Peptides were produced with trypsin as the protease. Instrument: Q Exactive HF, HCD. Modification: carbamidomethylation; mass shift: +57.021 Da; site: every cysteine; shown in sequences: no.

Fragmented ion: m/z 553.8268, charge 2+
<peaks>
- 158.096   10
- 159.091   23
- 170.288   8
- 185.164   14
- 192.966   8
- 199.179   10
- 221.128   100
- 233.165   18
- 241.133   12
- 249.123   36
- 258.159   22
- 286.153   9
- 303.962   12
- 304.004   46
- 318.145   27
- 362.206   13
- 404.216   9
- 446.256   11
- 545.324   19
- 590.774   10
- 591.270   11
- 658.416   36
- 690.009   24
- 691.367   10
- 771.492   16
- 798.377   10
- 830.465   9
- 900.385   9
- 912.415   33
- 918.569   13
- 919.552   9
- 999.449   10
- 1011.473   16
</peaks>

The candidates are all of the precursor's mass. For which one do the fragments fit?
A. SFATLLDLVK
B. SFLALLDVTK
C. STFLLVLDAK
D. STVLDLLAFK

C
A count of matched b and y ions gives 0 for A, 0 for B, 5 for C and 1 for D.

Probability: 99%
Fragment annotation: 318.145 b3-H2O, 446.256 y4, 545.324 y5, 658.416 y6, 771.492 y7, 918.569 y8